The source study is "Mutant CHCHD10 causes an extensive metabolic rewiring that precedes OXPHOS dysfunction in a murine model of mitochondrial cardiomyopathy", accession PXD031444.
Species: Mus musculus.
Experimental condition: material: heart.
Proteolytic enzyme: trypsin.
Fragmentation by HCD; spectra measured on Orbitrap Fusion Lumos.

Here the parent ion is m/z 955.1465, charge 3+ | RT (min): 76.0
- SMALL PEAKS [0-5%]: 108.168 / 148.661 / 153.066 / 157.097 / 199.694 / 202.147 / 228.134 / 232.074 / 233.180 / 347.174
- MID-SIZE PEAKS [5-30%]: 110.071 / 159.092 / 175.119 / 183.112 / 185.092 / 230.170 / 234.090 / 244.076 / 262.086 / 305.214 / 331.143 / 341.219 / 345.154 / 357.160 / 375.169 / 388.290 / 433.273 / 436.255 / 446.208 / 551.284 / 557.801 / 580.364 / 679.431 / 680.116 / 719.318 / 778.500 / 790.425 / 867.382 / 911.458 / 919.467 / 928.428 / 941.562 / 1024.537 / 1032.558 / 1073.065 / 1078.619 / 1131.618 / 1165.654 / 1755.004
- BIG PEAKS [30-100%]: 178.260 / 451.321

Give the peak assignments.
  451.32 y1
  580.36 y2
  679.43 y3
  778.50 y4
  941.56 y5
  1078.62 y6
  1165.65 y7
  919.47 y14^2
  1024.54 y16^2
  1073.07 y17^2
  262.09 b2
  375.17 b3
  446.21 b4
  719.32 b6
  244.08 b2-H2O
  357.16 b3-H2O
  234.09 a2
  347.17 a3
  157.10 internal-SP-CO
  185.09 internal-SP
  345.15 internal-AWS
  436.26 internal-PPLQ
  551.28 internal-PPLQD
  110.07 H immonium
  159.09 W immonium
  305.21 whole tag

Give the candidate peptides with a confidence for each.
C[Carbamidomethyl]TLAWSPPLQDGGSDISHYVVEK[TMTpro]
P(correct): 99%

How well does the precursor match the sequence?
The deviation from the calculated m/z of 955.1467 is -0.2 ppm.

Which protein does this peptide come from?
Titin (Ttn, A2ASS6), residues 25525 to 25547.

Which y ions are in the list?
y1, y2, y3, y4, y5, y6, y7, y14, y16 and y17.

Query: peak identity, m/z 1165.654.
That's y7 at m/z 1165.654, in other words the last 7 residues (SHYVVEK), charge 1+.